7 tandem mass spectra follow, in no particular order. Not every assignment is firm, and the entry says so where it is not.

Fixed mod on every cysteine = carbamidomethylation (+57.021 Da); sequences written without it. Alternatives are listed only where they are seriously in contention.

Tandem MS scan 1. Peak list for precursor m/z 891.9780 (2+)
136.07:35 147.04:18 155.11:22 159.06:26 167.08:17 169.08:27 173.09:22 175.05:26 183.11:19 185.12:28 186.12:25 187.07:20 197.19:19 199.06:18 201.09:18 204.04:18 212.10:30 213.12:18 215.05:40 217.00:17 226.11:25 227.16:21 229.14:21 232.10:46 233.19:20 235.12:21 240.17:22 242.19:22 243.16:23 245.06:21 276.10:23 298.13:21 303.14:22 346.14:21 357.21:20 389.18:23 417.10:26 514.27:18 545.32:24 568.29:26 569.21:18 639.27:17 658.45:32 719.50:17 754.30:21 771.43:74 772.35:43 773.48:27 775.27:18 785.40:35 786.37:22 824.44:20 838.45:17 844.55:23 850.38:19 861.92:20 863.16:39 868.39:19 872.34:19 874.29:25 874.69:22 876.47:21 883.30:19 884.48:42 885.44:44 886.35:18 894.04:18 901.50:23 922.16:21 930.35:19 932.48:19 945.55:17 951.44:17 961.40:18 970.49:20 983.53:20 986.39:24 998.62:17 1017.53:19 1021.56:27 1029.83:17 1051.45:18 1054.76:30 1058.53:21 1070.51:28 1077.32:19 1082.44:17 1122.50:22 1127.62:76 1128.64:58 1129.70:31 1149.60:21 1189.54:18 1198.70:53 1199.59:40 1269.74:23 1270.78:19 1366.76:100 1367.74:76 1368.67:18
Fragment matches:
| m/z | ion |
|---|---|
| 175.05 | y1 |
| 545.32 | y4 |
| 658.45 | y5 |
| 771.43 | y6 |
| 884.48 | y7 |
| 983.53 | y8 |
| 1070.51 | y9 |
| 1127.62 | y10 |
| 1198.70 | y11 |
| 1269.74 | y12 |
| 1366.76 | y13 |
| 232.10 | b2 |
| 303.14 | b3 |
| 417.10 | b4 |
| 514.27 | b5 |
| 639.27 | b7-NH3 |
| 204.04 | a2 |
| 389.18 | a4 |
| 772.35 | y6 iso1 |
| 1128.64 | y10 iso1 |
| 1199.59 | y11 iso1 |
| 1270.78 | y12 iso1 |
| 1367.74 | y13 iso1 |
Ranking:
1. ACANPAAGSVILLE[Methyl]NLR (high)
Precursor mass error: -2.4 ppm
Share of listed intensity explained: 35%
From protein: Phosphoglycerate kinase 1 (PGK1, P00558)
Stretches of unproven order: A1-C2, E14-L16

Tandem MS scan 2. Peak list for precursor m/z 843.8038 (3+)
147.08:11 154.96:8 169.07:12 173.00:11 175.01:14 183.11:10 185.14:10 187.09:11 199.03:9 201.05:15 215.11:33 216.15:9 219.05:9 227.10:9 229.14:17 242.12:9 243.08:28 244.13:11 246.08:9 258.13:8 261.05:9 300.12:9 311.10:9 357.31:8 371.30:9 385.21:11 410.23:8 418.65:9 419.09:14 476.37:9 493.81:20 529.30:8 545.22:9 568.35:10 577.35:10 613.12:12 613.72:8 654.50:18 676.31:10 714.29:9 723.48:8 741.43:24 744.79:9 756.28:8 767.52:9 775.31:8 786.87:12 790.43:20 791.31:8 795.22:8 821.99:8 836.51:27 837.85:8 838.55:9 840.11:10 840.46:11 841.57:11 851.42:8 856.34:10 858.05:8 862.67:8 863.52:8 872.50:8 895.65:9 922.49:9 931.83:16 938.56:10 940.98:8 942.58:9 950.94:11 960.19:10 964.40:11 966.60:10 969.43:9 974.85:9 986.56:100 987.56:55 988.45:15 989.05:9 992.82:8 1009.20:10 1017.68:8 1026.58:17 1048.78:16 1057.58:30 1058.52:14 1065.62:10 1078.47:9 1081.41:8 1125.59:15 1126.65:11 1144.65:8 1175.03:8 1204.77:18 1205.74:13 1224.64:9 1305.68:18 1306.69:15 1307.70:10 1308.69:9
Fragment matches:
| m/z | ion |
|---|---|
| 147.08 | y1 |
| 246.08 | y2 |
| 476.37 | y4 |
| 577.35 | y5 |
| 676.31 | y6 |
| 790.43 | y7 |
| 986.56 | y9 |
| 493.81 | y9++ |
| 1057.58 | y10 |
| 529.30 | y10++ |
| 1204.77 | y11 |
| 1305.68 | y12 |
| 243.08 | b2 |
| 741.43 | b7 |
| 371.30 | b7++ |
| 838.55 | b8 |
| 1026.58 | b10 |
| 1125.59 | b11 |
| 1224.64 | b12 |
| 613.12 | b12++ |
| 229.14 | y2-NH3 |
| 357.31 | y3-H2O |
| 872.50 | y8-NH3 |
| 723.48 | b7-H2O |
| 654.50 | b13-H2O++ |
| 215.11 | a2 |
| 791.31 | y7 iso1 |
| 987.56 | y9 iso1 |
| 1058.52 | y10 iso1 |
| 1126.65 | b11 iso1 |
| 1205.74 | y11 iso1 |
| 1306.69 | y12 iso1 |
Ranking:
1. VE[Methyl]TGVLKPGMVVTFAPVNVTTEVK (moderate)

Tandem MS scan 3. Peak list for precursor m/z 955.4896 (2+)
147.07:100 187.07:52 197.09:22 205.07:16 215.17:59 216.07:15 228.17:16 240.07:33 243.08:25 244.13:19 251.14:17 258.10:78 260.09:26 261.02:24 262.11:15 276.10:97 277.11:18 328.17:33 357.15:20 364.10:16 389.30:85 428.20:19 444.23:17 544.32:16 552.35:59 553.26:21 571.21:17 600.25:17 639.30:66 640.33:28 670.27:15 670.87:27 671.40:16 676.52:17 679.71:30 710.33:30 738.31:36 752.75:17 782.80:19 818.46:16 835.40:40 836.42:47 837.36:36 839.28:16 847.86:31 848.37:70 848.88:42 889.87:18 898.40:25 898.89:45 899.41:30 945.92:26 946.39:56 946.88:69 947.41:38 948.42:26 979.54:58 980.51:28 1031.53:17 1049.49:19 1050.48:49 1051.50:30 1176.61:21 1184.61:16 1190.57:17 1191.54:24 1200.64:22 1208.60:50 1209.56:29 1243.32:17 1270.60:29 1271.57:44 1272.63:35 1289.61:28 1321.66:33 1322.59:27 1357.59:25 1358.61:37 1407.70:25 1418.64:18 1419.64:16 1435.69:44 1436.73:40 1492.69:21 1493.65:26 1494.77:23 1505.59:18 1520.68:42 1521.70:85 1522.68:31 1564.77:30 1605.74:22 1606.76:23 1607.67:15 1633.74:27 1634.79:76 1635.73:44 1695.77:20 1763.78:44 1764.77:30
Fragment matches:
| m/z | ion |
|---|---|
| 147.07 | y1 |
| 276.10 | y2 |
| 389.30 | y3 |
| 552.35 | y4 |
| 639.30 | y5 |
| 710.33 | y6 |
| 979.54 | y8 |
| 1208.60 | y10 |
| 1321.66 | y11 |
| 1435.69 | y12 |
| 1564.77 | y13 |
| 782.80 | y13++ |
| 1695.77 | y14 |
| 848.37 | y14++ |
| 898.89 | y15++ |
| 215.17 | b2 |
| 544.32 | b9++ |
| 1200.64 | b10 |
| 1271.57 | b11 |
| 1358.61 | b12 |
| 1521.70 | b13 |
| 1634.79 | b14 |
| 1763.78 | b15 |
| 1190.57 | y10-H2O |
| 1191.54 | y10-NH3 |
| 197.09 | b2-H2O |
| 328.17 | b3-H2O |
| 571.21 | b5-H2O |
| 187.07 | a2 |
| 946.39 | p-H2O++ |
| 553.26 | y4 iso1 |
| 640.33 | y5 iso1 |
| 980.51 | y8 iso1 |
| 1209.56 | y10 iso1 |
| 1272.63 | b11 iso1 |
| 1322.59 | y11 iso1 |
| 1436.73 | y12 iso1 |
| 1522.68 | b13 iso1 |
| 1635.73 | b14 iso1 |
| 1764.77 | b15 iso1 |
Ranking:
1. ITMQ[Deamidated]NLNDRLASYLEK (moderate)
2. ITMQN[Deamidated]LNDRLASYLEK (very low)
The site of the modification is ambiguous.
From protein: Keratin, type I cytoskeletal 13 (KRT13, P13646)

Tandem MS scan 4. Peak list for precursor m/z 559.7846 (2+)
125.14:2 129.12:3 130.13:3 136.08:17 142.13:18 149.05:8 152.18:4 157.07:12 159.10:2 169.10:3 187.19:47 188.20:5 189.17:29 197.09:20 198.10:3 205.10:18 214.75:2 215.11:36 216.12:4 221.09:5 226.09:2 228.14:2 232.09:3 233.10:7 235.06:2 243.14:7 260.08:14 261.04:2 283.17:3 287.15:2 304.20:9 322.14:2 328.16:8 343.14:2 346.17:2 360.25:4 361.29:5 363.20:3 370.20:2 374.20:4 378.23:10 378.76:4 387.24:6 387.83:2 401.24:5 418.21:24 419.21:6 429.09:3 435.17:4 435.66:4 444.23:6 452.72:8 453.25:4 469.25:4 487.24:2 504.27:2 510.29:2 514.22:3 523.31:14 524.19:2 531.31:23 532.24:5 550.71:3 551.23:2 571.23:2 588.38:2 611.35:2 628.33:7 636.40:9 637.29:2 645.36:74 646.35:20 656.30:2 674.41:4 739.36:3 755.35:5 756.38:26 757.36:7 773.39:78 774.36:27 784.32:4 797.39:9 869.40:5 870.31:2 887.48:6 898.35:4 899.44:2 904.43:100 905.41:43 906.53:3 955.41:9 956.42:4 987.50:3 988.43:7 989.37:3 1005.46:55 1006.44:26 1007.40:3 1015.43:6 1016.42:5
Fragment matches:
| m/z | ion |
|---|---|
| 189.17 | y1 |
| 304.20 | y2 |
| 418.21 | y3 |
| 531.31 | y4 |
| 645.36 | y5 |
| 773.39 | y6 |
| 904.43 | y7 |
| 1005.46 | y8 |
| 215.11 | b2 |
| 346.17 | b3 |
| 588.38 | b5 |
| 287.15 | y2-NH3 |
| 514.22 | y4-NH3 |
| 628.33 | y5-NH3 |
| 755.35 | y6-H2O |
| 756.38 | y6-NH3 |
| 378.23 | y6-H2O++ |
| 987.50 | y8-H2O |
| 988.43 | y8-NH3 |
| 197.09 | b2-H2O |
| 328.16 | b3-H2O |
| 571.23 | b5-NH3 |
| 797.39 | b7-H2O |
| 187.19 | a2 |
| 419.21 | y3 iso1 |
| 532.24 | y4 iso1 |
| 646.35 | y5 iso1 |
| 757.36 | y6-NH3 iso1 |
| 774.36 | y6 iso1 |
| 905.41 | y7 iso1 |
| 989.37 | y8-NH3 iso1 |
| 1006.44 | y8 iso1 |
Ranking:
1. ITMQNLNDR[Methyl] (low)
2. LTMQNLNDR[Methyl] (low)
3. ITMQNLND[Methyl]R (very low)

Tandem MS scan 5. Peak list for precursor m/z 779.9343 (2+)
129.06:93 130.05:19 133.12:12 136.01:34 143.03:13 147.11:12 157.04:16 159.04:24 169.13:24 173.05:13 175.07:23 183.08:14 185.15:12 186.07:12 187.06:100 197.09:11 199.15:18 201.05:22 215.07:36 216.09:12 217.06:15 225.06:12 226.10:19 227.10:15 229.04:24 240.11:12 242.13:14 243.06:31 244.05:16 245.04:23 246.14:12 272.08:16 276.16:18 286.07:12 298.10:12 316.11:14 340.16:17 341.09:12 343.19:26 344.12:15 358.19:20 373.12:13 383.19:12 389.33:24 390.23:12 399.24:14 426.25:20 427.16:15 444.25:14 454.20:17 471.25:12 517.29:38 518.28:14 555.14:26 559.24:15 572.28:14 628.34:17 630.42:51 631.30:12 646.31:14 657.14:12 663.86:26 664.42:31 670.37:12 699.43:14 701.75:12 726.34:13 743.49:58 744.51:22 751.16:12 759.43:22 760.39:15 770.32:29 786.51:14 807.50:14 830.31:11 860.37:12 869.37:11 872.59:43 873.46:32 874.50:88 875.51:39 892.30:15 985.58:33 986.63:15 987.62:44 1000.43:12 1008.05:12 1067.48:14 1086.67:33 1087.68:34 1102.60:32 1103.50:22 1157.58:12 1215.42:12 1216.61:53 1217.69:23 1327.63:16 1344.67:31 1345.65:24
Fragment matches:
| m/z | ion |
|---|---|
| 276.16 | y2 |
| 389.33 | y3 |
| 517.29 | y4 |
| 630.42 | y5 |
| 743.49 | y6 |
| 874.50 | y7 |
| 987.62 | y8 |
| 1102.60 | y9 |
| 1216.61 | y10 |
| 1344.67 | y11 |
| 215.07 | b2 |
| 343.19 | b3 |
| 572.28 | b5 |
| 197.09 | b2-H2O |
| 555.14 | b5-NH3 |
| 187.06 | a2 |
| 518.28 | y4 iso1 |
| 631.30 | y5 iso1 |
| 744.51 | y6 iso1 |
| 875.51 | y7 iso1 |
| 1103.50 | y9 iso1 |
| 1217.69 | y10 iso1 |
| 1345.65 | y11 iso1 |
Ranking:
1. TIQNDIMLLQLSR[Methyl] (low)

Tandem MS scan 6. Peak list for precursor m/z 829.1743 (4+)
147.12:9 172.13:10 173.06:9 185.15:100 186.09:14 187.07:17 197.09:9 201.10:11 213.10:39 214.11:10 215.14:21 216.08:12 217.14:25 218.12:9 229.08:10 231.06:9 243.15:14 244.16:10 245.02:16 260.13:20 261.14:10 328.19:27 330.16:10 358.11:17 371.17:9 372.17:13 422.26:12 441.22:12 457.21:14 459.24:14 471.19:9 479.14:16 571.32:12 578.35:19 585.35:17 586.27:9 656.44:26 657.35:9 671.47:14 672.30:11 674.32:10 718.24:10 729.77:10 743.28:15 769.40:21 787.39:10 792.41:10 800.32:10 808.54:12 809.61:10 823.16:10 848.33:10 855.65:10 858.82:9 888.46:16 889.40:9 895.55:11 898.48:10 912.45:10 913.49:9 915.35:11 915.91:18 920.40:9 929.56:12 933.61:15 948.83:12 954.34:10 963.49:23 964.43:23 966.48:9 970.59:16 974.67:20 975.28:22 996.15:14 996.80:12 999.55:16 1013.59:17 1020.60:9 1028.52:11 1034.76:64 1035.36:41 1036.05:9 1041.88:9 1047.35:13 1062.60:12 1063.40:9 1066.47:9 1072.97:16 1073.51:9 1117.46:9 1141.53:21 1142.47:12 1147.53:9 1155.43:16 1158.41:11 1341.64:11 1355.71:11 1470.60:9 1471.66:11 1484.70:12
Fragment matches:
| m/z | ion |
|---|---|
| 147.12 | y1 |
| 422.26 | y3 |
| 585.35 | y4 |
| 656.44 | y5 |
| 769.40 | y6 |
| 912.45 | y7 |
| 1155.43 | y9 |
| 1355.71 | y11 |
| 1484.70 | y12 |
| 1034.76 | y26+++ |
| 213.10 | b2 |
| 328.19 | b3 |
| 457.21 | b4 |
| 999.55 | b9 |
| 185.15 | a2 |
| 586.27 | y4 iso1 |
| 657.35 | y5 iso1 |
Ranking:
1. VLDELTLSKTDLEMQIESLNEE[Methyl]LAYM[Oxidation]KK (very low)
2. VLDELTLSKTDLEMQIESLNE[Methyl]ELAYM[Oxidation]KK (very low)
3. VLDELTLSKTDLEMQIE[Methyl]SLNEELAYM[Oxidation]KK (very low)
4. VLDELTLSKTDLE[Methyl]MQIESLNEELAYM[Oxidation]KK (very low)
The site of the modification is ambiguous.

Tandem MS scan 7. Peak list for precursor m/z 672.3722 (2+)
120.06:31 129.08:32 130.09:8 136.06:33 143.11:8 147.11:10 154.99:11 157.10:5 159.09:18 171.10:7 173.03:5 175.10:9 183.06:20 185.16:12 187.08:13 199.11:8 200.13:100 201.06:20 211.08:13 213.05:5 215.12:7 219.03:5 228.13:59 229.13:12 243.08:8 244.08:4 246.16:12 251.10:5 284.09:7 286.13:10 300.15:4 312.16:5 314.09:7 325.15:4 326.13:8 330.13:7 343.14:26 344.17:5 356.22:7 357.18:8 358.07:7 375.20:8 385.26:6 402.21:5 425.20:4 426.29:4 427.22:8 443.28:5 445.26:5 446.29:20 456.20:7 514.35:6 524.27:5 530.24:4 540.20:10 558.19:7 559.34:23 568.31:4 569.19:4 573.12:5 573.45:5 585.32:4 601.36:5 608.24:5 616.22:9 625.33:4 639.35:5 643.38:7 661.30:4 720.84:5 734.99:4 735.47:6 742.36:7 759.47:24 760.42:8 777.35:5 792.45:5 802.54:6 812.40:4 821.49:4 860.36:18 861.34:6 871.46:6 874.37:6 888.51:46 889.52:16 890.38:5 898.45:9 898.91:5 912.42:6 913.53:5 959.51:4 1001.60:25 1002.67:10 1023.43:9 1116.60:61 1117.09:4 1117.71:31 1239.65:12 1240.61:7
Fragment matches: no ion series assigned
Ranking: no peptide assigned

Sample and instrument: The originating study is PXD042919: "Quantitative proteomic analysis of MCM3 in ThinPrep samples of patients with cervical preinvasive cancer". Species: Homo sapiens. The digestion used trypsin. MS2 resolution: low (0.5 m/z tolerance).